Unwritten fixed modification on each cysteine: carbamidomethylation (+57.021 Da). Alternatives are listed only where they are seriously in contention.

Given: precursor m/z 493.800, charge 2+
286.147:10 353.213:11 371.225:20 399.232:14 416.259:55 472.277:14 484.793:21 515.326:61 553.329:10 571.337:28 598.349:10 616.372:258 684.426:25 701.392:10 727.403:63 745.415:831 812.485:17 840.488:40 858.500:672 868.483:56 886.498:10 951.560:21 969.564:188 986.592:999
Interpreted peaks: y3 (416.259); y4 (515.326); y5 (616.372); y6 (745.415); y7 (858.500); b3 (371.225); b4 (472.277); b5 (571.337); b6 (684.426); b7 (812.485); y2-NH3 (286.147); y3-NH3 (399.232); y6-H2O (727.403); y7-H2O (840.488); b3-H2O (353.213); b5-H2O (553.329); precursor-H2O²⁺ (484.793); precursor (986.592)
Call: KLETVLQR - almost certain
Modifications: none
Formula: C43H79N13O13
Matched intensity: 91%
Cleavages seen: 7 of 7
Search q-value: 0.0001
Protein: Acetyltransferase component of pyruvate dehydrogenase complex (PDIGIT_LOCUS283, A0A9W4U2Q0)
Location: 193-200
Taxon: Periconia digitata

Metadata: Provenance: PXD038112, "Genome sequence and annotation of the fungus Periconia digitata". In terms of species, the sample is from Periconia digitata. The protease here was trypsin. The instrument in this experiment was timsTOF Pro.